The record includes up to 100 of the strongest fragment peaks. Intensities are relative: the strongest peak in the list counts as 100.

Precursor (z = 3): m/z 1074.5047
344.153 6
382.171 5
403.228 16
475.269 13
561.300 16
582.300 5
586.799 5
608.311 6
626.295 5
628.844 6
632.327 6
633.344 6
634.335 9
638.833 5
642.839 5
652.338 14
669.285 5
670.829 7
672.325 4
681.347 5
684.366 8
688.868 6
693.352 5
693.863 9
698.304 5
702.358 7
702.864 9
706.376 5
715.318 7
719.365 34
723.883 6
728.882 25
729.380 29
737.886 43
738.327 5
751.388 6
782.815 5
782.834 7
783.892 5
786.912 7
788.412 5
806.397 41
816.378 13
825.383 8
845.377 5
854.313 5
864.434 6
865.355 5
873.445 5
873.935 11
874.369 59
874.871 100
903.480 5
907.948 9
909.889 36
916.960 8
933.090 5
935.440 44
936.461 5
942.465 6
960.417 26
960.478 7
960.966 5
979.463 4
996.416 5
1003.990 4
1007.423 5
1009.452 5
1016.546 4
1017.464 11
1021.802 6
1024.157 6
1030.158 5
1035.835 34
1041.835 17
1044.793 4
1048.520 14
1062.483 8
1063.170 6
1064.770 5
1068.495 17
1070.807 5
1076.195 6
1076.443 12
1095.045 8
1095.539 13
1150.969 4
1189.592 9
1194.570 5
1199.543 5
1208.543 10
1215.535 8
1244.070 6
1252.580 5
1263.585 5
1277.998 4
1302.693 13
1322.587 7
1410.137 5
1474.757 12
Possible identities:
- GTQGPEQQHLLITAPSSSSSS(+79.97)LESSASALDR - likely, 65%
- GTQGPEQQHLLITAPSSSSS(+79.97)SLESSASALDR - long shot, 15%
- GTQGPEQQHLLITAPSSSS(+79.97)SSLESSASALDR - long shot, 10%
Protein match: Tumor necrosis factor receptor superfamily member 1B (TNFRSF1B, P20333)
Position in protein: 310-340
Observed mass: 3220.492 Da
Fragment matches (top candidate): 344.15: b4; 403.23: y3; 561.30: y5; 586.80: b11-NH3++; 632.33: y6; 642.84: b12-H2O++; 693.35: b13-H2O++; 693.86: b13-NH3++; 698.30: b7; 702.36: b13++; 702.86: b13++ isotope; 719.37: y7; 728.88: b14-H2O++; 729.38: b14-NH3++; 737.89: b14++; 806.40: y8; 825.38: y17-H3PO4++; 864.43: b17-H2O++; 865.36: y17-H2O++; 873.45: b17++; 874.37: y17++; 874.87: y17++ isotope; 907.95: b18-H2O++; 909.89: y18++; 916.96: b18++; 935.44: y9; 960.42: y19++; 960.48: b19++; 1003.99: b20++; 1041.84: prec-H3PO4+++; 1048.52: y10; 1068.50: prec-H2O+++; 1095.05: b22-H3PO4++; 1095.54: b22-H3PO4++ isotope; 1189.59: b11; 1199.54: b23-H2O++; 1208.54: b23++; 1215.54: y11; 1302.69: b12; 1322.59: b26-NH3++; 1410.14: b28++; 1474.76: b14

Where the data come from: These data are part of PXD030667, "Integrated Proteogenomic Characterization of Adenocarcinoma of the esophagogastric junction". Sample source (organism): Homo sapiens. The protein sample was treated with trypsin for digestion. The peptides were measured on autoflex.